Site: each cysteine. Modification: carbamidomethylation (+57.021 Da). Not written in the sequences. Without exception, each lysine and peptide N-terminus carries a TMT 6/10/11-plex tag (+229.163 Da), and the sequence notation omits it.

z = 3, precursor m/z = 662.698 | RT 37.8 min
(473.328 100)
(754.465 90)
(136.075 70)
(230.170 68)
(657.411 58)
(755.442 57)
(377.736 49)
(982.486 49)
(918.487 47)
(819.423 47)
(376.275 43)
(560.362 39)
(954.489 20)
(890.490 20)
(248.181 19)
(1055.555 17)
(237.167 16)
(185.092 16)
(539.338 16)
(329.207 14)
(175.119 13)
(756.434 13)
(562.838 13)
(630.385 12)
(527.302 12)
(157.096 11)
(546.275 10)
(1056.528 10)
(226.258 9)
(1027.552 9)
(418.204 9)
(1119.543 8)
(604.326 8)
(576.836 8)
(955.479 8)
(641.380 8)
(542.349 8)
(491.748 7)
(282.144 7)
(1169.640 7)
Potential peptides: {"M[+15.9949]LNTNYHLPPSPK": "99%"}
PTMs: oxidation on M1 | Monoisotopic mass: 1985.0810 Da | Share of listed intensity explained: 74% | Cleavages seen: 9 of 12 | Measured neutral mass: 1985.072 Da
Fragment matches: 136.075 = immonium Y | 157.096 = internal PS-CO | 185.092 = internal PS | 230.170 = cleaved tag | 237.167 = y2 2+ | 282.144 = internal PPS | 329.207 = y4 2+ | 376.275 = y1 | 377.736 = y5 2+ | 473.328 = y2 | 542.349 = y3-H2O | 560.362 = y3 | 604.326 = b3 | 641.380 = b4-CH4SO | 657.411 = y4 | 754.465 = y5 | 819.423 = b5 | 918.487 = b6-CH4SO | 954.489 = a6 | 982.486 = b6 | 1119.543 = b7

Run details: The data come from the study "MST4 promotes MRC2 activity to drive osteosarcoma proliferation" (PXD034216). The sample material stems from Homo sapiens. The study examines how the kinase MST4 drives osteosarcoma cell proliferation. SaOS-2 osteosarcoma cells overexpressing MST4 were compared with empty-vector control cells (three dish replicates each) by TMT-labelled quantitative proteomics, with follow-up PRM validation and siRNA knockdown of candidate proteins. Experimental condition: strain: SaOS-2; material: osteosarcoma cells; tmt mix: MST4 overexpression and empty vector control, three replicates each. Proteins were proteolysed with trypsin. The mass spectrometer used was Orbitrap Fusion, with HCD as the fragmentation method.